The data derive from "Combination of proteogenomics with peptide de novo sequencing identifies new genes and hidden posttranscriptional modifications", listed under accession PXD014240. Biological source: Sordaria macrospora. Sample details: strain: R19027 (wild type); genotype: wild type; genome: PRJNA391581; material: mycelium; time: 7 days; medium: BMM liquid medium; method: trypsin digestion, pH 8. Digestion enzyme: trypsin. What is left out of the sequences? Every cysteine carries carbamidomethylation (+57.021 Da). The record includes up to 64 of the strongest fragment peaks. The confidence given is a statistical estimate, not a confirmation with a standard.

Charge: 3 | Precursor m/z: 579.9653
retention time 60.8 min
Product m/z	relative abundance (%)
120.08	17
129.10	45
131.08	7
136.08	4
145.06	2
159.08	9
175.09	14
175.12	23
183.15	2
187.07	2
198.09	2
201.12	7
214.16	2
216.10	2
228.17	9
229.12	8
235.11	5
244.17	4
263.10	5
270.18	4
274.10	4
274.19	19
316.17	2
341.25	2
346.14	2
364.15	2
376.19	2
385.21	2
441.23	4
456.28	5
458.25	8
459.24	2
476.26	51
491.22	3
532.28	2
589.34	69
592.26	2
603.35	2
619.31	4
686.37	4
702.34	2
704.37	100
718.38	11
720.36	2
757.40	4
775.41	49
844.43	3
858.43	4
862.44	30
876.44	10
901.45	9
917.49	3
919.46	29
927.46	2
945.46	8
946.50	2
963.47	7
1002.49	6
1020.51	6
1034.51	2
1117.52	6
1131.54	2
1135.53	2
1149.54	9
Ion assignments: y1 +R at 175.12, y2 +V at 274.19, y3 +W(ox) at 476.26, y4 +L at 589.34, y5 +D at 704.37, y6 +A at 775.41, y7 +S at 862.44, y8 +G at 919.46, y9 +T at 1020.51, y10 +D at 1135.53, b2 +VK at 228.17, b3 +L at 341.25, b4 +D at 456.28, b5 +F at 603.35, b6 +D at 718.38, b8 +TG at 876.44, b9 +S at 963.47, b10 +A at 1034.51, b11 +D at 1149.54, y3-H2O at 458.25, y3-NH3 at 459.24, y5-H2O at 686.37, y6-H2O at 757.40, y7-H2O at 844.43, y8-H2O at 901.45, y9-H2O at 1002.49, y10-H2O at 1117.52, b8-H2O at 858.43, b9-H2O at 945.46, b11-H2O at 1131.54, internal TG-CO at 131.08, internal GS at 145.06, internal TG at 159.08, internal AD at 187.07, internal GSA-H2O at 198.09, internal LD-CO at 201.12, internal GSA at 216.10, internal LD at 229.12, internal DF-CO at 235.11, internal DF at 263.10, internal DTG at 274.10, internal LW(ox) at 316.17, internal FDT-H2O at 346.14, internal FDT at 364.15, internal LDFD at 491.22
ID: VKLDFDTGSADLW(ox)VR
ID confidence: probable, 85%
Other contenders: KVLDFDTGSADLW(ox)VR, outside chance, 5%
The peaks leave doubt about the order of one residue pair.
Matched intensity: 82%
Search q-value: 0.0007
From protein: Peptidase A1 domain-containing protein (SMACR_07843, A0A8S8ZLD4)
Precursor neutral mass: 1736.874 Da
Residues the ladder does not order: V1-K2